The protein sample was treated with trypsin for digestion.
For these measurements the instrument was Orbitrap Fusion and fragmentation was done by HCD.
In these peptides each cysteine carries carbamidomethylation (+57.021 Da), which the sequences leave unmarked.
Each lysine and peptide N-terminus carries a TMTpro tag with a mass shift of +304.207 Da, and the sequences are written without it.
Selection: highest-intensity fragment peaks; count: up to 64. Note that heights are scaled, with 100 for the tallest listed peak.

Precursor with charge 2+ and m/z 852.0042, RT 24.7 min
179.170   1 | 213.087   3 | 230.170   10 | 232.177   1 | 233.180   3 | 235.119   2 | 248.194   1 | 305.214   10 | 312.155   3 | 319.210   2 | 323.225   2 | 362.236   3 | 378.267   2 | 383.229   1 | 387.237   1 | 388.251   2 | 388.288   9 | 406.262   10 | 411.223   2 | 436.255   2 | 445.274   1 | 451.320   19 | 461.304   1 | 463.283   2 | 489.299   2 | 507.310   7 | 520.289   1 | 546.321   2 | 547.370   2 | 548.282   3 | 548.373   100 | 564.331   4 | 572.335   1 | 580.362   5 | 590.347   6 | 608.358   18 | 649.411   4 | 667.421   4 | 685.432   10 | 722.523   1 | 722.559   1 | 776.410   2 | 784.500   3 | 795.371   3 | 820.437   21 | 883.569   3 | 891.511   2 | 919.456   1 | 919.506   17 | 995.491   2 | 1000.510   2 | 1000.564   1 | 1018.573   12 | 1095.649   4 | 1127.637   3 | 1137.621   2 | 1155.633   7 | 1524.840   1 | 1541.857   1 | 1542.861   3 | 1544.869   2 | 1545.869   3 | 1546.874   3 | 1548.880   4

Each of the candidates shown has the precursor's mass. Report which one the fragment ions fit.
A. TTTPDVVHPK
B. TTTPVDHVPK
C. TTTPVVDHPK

Select A (TTTPDVVHPK).

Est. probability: 0.99
Peaks accounted for: {"451.320": "y1", "548.373": "y2", "685.432": "y3", "784.500": "y4", "883.569": "y5", "1095.649": "y7", "406.262": "b1", "507.310": "b2", "608.358": "b3", "820.437": "b5", "919.506": "b6", "1018.573": "b7", "1155.633": "b8", "667.421": "y3-H2O", "489.299": "b2-H2O", "590.347": "b3-H2O", "1000.564": "b7-H2O", "1137.621": "b8-H2O", "378.267": "a1", "580.362": "a3", "891.511": "a6", "1127.637": "a8", "213.087": "int(PD)", "235.119": "int(HP)", "312.155": "int(PDV)", "411.223": "int(PDVV)", "548.282": "int(PDVVH)", "305.214": "tag ion"}